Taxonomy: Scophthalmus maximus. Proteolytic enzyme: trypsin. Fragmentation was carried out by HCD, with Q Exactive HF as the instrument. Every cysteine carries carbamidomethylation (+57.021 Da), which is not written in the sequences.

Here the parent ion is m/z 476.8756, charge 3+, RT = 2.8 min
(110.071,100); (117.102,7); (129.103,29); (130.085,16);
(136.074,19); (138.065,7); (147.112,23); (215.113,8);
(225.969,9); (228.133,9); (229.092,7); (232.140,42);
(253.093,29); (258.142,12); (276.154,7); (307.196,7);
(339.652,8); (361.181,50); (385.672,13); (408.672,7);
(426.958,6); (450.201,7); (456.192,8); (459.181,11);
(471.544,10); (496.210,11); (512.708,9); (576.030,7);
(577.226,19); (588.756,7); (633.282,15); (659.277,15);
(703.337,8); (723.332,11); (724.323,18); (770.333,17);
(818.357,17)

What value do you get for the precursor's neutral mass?
It is 1427.605 Da, since (m/z − 1.00728) × 3 gives that value.

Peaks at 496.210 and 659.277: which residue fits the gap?
The observed gap, 163.067, agrees with the residue mass of tyrosine (Y), 163.063.

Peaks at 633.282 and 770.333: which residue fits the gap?
Taking the difference yields 137.051, in agreement with histidine (H), residue mass 137.059.

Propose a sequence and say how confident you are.
HDGSVYHNNEEK (0.99)

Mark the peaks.
H immonium at 110.071, b2 at 253.093, y1-H2O at 129.103, y1 at 147.112, Y immonium at 136.074, b10 2+ at 577.226, y6 at 770.333, y1-NH3 at 130.085, b6 at 659.277, y5 at 633.282, y6 2+ at 385.672, y2-H2O at 258.142, b5 at 496.210, b9 2+ at 512.708, NN internal at 229.092, y10 2+ at 588.756, y2 at 276.154

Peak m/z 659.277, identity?
You are looking at b6 at m/z 659.277, which corresponds to the first 6 residues (HDGSVY), charge 1+.